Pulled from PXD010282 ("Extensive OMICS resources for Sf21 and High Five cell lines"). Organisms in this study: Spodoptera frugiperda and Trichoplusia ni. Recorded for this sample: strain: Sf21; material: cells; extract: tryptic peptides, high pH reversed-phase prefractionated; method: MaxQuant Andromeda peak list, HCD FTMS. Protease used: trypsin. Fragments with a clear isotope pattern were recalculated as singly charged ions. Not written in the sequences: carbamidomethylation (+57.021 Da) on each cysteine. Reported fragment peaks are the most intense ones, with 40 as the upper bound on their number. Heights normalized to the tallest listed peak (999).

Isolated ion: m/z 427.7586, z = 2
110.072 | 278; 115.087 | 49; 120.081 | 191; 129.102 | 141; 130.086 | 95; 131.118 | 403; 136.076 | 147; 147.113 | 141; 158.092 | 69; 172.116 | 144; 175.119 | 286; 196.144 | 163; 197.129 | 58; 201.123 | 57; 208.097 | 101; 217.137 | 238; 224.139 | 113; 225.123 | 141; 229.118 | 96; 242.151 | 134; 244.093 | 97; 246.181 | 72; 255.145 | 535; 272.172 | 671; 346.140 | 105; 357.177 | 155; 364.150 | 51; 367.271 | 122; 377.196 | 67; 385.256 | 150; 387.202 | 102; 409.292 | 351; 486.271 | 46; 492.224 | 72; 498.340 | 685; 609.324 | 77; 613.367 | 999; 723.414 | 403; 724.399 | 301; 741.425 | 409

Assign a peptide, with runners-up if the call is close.
IQDLIPR (99%)

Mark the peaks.
158.092 is y1-NH3; 175.119 is y1; 201.123 is int(DL-CO); 224.139 is b2-H2O; 225.123 is b2-NH3; 229.118 is int(DL); 242.151 is b2; 244.093 is int(QD); 255.145 is y2-NH3; 272.172 is y2; 357.177 is b3; 385.256 is y3; 498.340 is y4; 613.367 is y5; 723.414 is y6-H2O; 724.399 is y6-NH3; 741.425 is y6

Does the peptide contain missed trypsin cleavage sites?
There are none.

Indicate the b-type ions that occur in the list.
b2 and b3.

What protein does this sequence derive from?
SFRICE_000457 (SFRICE_000457, A0A2H1VNY8, Spodoptera frugiperda), residues 143 to 149.

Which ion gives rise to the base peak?
Identity of m/z 613.367: y5 - the last 5 residues (DLIPR), charge 1+.